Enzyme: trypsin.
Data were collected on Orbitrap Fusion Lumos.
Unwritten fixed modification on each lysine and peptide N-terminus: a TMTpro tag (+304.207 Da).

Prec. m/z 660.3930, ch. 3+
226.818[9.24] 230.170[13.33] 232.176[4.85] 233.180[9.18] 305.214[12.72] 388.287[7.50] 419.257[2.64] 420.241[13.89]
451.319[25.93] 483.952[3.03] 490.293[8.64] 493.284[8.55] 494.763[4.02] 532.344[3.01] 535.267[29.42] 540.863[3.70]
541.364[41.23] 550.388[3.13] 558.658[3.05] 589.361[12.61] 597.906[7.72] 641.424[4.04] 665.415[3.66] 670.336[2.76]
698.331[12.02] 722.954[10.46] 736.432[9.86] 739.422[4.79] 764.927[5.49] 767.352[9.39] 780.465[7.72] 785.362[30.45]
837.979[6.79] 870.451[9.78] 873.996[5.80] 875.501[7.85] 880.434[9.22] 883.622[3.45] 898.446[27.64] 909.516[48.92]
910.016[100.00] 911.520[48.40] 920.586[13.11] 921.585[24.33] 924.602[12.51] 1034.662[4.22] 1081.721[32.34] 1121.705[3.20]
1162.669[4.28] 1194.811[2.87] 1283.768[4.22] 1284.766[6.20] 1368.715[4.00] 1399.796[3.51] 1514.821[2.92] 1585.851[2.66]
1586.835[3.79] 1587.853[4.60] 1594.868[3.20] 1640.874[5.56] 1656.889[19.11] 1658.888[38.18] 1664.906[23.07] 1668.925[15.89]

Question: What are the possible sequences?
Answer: {"DDYSLPTKK": "confident, 99%"}

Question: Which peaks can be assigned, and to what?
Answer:
  541.36 y4²⁺
  1081.72 y4
  785.36 b4
  535.27 b2
  898.45 b5
  451.32 y1
  420.24 b1
  305.21 tag ion
  698.33 b3
  722.95 y7²⁺
  870.45 a5
  767.35 b4-H2O
  880.43 b5-H2O
  597.91 y5²⁺
  780.47 y8²⁺
  764.93 b8²⁺
  641.42 y6²⁺
  883.62 y2
  1194.81 y5
  670.34 a3
Likely also present: NAVFHDGKPVTAEDVK, charge 4, m/z 660.63; its peaks: b2 490.29, y2 550.39, b3 589.36, y3 665.42, b4 736.43, y8 1162.67